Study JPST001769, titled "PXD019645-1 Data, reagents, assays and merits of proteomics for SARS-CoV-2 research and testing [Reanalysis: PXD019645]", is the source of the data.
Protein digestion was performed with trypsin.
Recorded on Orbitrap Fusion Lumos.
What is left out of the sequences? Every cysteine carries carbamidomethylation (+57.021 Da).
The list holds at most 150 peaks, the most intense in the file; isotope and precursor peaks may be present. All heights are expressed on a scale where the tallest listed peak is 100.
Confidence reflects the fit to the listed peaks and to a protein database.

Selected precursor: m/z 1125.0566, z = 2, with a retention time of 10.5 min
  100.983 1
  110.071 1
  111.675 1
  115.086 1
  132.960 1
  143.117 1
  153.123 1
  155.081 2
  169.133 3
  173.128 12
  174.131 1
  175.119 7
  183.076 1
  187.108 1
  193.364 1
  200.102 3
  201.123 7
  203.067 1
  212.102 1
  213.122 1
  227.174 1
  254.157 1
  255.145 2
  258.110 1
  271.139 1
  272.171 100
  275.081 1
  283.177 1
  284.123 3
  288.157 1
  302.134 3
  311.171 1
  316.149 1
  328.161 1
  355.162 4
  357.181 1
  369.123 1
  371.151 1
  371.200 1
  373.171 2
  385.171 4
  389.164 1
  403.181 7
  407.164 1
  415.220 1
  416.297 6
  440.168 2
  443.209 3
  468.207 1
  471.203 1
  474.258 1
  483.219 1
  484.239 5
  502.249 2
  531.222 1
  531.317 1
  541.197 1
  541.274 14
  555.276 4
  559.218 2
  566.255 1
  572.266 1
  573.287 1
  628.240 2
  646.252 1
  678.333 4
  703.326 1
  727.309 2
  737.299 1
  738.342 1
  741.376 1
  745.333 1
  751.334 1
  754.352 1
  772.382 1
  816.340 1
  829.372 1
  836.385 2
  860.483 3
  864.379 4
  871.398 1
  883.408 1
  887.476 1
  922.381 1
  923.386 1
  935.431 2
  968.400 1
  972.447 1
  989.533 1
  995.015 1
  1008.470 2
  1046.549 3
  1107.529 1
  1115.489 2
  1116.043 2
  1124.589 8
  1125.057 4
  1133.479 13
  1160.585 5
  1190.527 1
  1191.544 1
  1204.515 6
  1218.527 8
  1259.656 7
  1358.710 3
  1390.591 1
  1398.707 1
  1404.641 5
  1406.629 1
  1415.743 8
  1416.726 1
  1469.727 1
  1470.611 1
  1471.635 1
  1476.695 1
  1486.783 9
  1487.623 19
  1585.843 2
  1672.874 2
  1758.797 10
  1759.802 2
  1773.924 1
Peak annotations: y3 +IRK at 416.297; y4 +D at 531.317; y7 +SLE at 860.483; y8 +E at 989.533; y9 +G at 1046.549; y10 +N at 1160.585; y11 +V at 1259.656; y12 +V at 1358.710; y13 +G at 1415.743; y14 +A at 1486.783; y15 +V at 1585.843; y16 +S at 1672.874; y17 +T at 1773.924; y17^2 at 887.476; y20^2 +GSA at 995.015; y13-NH3 at 1398.707; b6-H2O at 559.218; b7-H2O at 646.252; b9-H2O at 816.340; b11-H2O at 972.447; precursor-H2O^2 at 1116.043; precursor^2 at 1125.057
First choice: EMGSATSVAGVVNGESLEDIRK (confidence 99%)
Mods: none; Elemental formula: C92H157N27O36S; Monoisotopic mass: 2248.1005 Da; Bonds covered: 14 of 21; Order not fixed by the main ion series: E1-M2, G3-A5, S16-E18, I20-K22